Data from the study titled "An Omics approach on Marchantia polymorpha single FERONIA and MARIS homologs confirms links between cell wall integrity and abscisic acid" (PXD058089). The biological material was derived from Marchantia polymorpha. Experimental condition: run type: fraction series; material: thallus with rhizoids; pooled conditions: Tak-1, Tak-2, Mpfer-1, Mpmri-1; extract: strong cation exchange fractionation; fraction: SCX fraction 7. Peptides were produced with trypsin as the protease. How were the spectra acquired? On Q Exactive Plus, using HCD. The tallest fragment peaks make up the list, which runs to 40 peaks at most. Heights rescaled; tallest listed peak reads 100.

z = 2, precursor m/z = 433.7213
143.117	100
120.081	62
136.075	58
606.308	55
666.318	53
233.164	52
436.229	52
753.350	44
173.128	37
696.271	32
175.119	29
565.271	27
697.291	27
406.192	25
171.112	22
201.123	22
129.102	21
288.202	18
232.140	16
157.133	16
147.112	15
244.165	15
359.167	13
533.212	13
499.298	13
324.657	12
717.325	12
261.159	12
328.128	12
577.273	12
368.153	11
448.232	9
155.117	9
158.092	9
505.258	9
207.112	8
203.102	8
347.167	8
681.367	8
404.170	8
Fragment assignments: 175.119 = y1 | 232.140 = y2 | 436.229 = y4 | 565.271 = y5 | 666.318 = y6 | 753.350 = y7 | 201.123 = b2 | 158.092 = y1-NH3 | 324.657 = y6-H2O(2+) | 173.128 = a2 | 120.081 = immonium F
Putative IDs:
1. LSTEGFGR - 99%
Elemental formula: C37H59N11O13 | Precursor mass error: -1.5 ppm | Intensity explained: 37% | Backbone bonds with an ion: 6 of 7 | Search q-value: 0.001 | Observed mass: 865.428 Da